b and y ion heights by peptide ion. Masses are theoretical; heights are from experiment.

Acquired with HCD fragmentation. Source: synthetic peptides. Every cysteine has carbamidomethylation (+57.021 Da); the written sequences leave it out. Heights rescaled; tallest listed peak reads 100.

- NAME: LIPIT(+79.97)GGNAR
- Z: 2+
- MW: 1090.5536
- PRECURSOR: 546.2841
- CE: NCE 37
# mass,norm. int.,Ion
175.119,18.0,y1
227.175,15.0,b2
246.156,6.0,y2
360.199,4.0,y3
417.220,14.0,y4
433.200,100.0,y8^2
474.242,88.0,y5
655.256,19.0,y6
865.393,16.0,y8

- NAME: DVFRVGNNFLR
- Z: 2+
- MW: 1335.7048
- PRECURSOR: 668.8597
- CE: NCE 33
# mass,norm. int.,Ion
175.119,100.0,y1
215.103,31.0,b2
288.203,6.9,y2
362.171,3.4,b3
435.271,6.9,y3
451.728,6.9,b8^2
488.278,6.9,y8^2
518.272,20.7,b4
549.314,6.9,y4
561.812,10.3,y9^2
611.346,96.5,y10^2
617.341,3.4,b5
663.357,6.9,y5

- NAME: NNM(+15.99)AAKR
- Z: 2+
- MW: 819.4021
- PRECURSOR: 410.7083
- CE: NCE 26
# mass,norm. int.,Ion
175.119,47.0,y1
229.093,48.0,b2
296.665,25.0,y5^2
303.214,15.0,y2
353.687,100.0,y6^2
374.251,41.0,y3
376.129,26.0,b3
445.288,95.0,y4
447.166,6.0,b4
518.203,4.0,b5
592.324,70.0,y5
706.366,12.0,y6

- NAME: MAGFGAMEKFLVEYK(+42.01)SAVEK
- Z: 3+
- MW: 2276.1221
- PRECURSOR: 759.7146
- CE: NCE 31
# mass,norm. int.,Ion
147.113,23.0,y1
203.085,81.0,b2
260.106,80.0,b3
276.155,29.0,y2
375.224,19.0,y3
407.175,5.0,b4
433.735,17.0,y7^2
446.261,17.0,y4
464.196,6.0,b5
533.293,62.0,y5
535.233,6.0,b6
703.398,40.0,y6
741.914,22.0,y12^2
795.316,5.0,b8
806.435,6.0,y13^2
866.462,80.0,y7
871.955,12.0,y14^2
907.474,16.0,y15^2
923.411,6.0,b9
935.985,64.0,y16^2
995.504,99.0,y8
1009.519,12.0,y17^2
1038.030,100.0,y18^2
1070.480,21.0,b10
1073.548,55.0,y19^2
1094.573,68.0,y9
1183.564,22.0,b11
1207.657,59.0,y10
1354.725,49.0,y11
1482.820,7.0,y12

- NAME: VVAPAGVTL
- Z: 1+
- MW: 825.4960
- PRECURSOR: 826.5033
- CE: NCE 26
# mass,norm. int.,Ion
199.144,2.0,b2
233.150,2.0,y2
270.181,3.0,b3
367.234,2.0,b4
438.271,4.0,b5
495.293,23.0,b6
557.329,100.0,y6
594.361,41.0,b7
628.366,36.0,y7
695.409,9.0,b8

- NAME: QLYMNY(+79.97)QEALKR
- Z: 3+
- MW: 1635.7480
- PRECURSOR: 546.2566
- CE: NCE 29
# mass,norm. int.,Ion
175.119,15.0,y1
242.150,9.0,b2
244.171,7.0,y4^2
303.214,10.0,y2
308.692,1.0,y5^2
372.722,2.0,y6^2
405.213,4.0,b3
416.298,15.0,y3
487.335,25.0,y4
494.237,20.0,y7^2
551.258,89.0,y8^2
616.378,27.0,y5
616.778,100.0,y9^2
650.297,2.0,b5
698.310,75.0,y10^2
744.436,15.0,y6
754.852,7.0,y11^2
893.326,1.0,b6
987.466,9.0,y7
1101.509,11.0,y8
1232.549,2.0,y9

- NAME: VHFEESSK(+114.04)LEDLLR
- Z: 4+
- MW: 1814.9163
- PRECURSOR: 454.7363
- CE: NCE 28
# mass,norm. int.,Ion
175.119,28.0,y1
201.147,8.0,y3^2
237.135,44.0,b2
257.126,3.0,b4^2
258.661,4.0,y4^2
288.203,97.0,y2
321.648,5.0,b5^2
323.182,1.0,y5^2
365.164,4.0,b6^2
379.724,2.0,y6^2
384.203,24.0,b3
401.287,51.0,y3
500.793,22.0,y7^2
513.246,45.0,b4
516.314,100.0,y4
529.749,7.0,b8^2
544.309,24.0,y8^2
586.291,9.0,b9^2
587.825,13.0,y9^2
642.288,39.0,b5
645.357,45.0,y5
650.812,3.0,b10^2
708.326,13.0,b11^2
729.320,14.0,b6
758.441,29.0,y6
816.352,9.0,b7
1058.490,3.0,b8

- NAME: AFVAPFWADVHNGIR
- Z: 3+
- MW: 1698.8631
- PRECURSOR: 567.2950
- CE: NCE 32
# mass,norm. int.,Ion
175.119,3.0,y1
219.113,93.0,b2
298.667,3.0,y5^2
318.181,42.0,b3
345.224,7.0,y3
348.201,10.0,y6^2
389.218,3.0,b4
405.714,2.0,y7^2
441.233,11.0,y8^2
459.267,15.0,y4
534.273,38.0,y9^2
596.326,27.0,y5
607.807,28.0,y10^2
656.333,100.0,y11^2
691.852,28.0,y12^2
695.395,34.0,y6
741.386,7.0,y13^2
810.422,39.0,y7
881.459,67.0,y8
1067.538,66.0,y9
1214.607,23.0,y10
1311.659,6.0,y11